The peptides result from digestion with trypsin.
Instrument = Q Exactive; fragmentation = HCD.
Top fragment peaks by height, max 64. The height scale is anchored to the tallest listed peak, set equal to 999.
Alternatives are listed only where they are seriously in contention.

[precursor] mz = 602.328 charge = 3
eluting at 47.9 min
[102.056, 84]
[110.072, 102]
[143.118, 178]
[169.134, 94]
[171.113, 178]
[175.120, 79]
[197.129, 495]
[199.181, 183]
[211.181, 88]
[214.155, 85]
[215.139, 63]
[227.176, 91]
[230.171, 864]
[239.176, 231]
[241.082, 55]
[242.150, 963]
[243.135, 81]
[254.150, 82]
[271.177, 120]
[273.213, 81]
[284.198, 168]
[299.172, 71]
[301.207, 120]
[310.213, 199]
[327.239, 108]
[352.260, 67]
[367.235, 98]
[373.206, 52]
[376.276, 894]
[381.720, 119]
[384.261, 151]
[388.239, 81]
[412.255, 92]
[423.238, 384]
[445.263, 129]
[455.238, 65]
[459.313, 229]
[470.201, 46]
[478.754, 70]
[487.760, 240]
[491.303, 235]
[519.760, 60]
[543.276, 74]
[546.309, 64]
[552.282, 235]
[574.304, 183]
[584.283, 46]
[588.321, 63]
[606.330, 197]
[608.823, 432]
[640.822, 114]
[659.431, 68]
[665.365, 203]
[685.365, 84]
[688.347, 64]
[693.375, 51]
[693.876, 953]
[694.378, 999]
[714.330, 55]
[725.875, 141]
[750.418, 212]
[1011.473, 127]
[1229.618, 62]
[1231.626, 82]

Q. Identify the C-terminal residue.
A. Lysine [K].

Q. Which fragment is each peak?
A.
m/z 376.28: y1 +K(tmt)
m/z 491.30: y2 +D
m/z 606.33: y3 +D
m/z 381.72: y4^2 +R
m/z 455.24: y5^2 +M(ox)
m/z 519.76: y6^2 +E
m/z 584.28: y7^2 +E
m/z 640.82: y8^2 +L
m/z 725.88: y10^2 +GL
m/z 242.15: b3 +AGL
m/z 412.26: b5 +LG
m/z 588.32: y3-H2O
m/z 373.21: y4-NH3^2
m/z 423.24: y5-CH4SO^2
m/z 487.76: y6-CH4SO^2
m/z 552.28: y7-CH4SO^2
m/z 608.82: y8-CH4SO^2
m/z 693.88: y10-CH4SO^2
m/z 214.16: a3
m/z 384.26: a5
m/z 284.20: GLL internal
m/z 102.06: imm. E
m/z 230.17: whole tag
m/z 694.38: y10-CH4SO^2 iso1

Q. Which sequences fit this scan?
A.
1. AGLLGLLEEM(ox)RDDK(tmt) (0.99)